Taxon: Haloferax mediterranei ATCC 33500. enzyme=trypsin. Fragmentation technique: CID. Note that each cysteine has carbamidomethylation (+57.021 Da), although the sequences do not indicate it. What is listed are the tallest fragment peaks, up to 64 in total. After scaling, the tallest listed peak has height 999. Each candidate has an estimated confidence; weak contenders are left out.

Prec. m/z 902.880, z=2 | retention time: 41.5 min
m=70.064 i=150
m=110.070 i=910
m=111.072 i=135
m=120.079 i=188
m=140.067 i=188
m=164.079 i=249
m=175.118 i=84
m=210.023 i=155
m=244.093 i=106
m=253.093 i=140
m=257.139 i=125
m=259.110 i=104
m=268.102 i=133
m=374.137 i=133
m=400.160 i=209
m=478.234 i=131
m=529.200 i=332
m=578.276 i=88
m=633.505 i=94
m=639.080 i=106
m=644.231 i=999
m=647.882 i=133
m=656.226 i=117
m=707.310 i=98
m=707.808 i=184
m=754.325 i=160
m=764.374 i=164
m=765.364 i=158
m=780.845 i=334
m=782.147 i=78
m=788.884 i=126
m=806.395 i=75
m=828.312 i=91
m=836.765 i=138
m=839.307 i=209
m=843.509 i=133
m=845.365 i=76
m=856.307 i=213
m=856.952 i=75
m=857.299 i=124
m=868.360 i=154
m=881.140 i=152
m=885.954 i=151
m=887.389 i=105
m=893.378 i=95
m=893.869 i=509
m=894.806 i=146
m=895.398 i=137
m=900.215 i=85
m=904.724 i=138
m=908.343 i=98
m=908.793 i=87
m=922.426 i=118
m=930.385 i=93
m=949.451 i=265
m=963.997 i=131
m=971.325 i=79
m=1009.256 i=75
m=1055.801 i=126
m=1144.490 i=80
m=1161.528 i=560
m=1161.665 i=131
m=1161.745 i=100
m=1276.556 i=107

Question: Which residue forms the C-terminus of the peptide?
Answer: Arginine (R)

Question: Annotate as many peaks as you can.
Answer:
y1 +R: 175.118
y7: 764.374
y9 +GQ: 949.451
y11 +PD: 1161.528
y12 +D: 1276.556
y13^2 +H: 707.310
y14^2 +F: 780.845
y15^2 +E: 845.365
b4: 529.200
b5 +D: 644.231
b7 +PD: 856.307
b3-H2O: 374.137
a7: 828.312
precursor-H2O^2: 893.869
internal-HD: 253.093
internal-FHD: 400.160
Imm-P: 70.064
Imm-H: 110.070
Imm-F: 120.079
Imm-H 13C: 111.072

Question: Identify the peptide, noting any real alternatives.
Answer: DEFHDPDGQWTGTSGR
Posterior probability: 99%

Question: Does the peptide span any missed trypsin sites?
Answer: No missed sites.

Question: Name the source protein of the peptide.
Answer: ABC-type iron(III) transport system,substrate-binding protein (sfuA, I3R5I9), residues 164 to 179.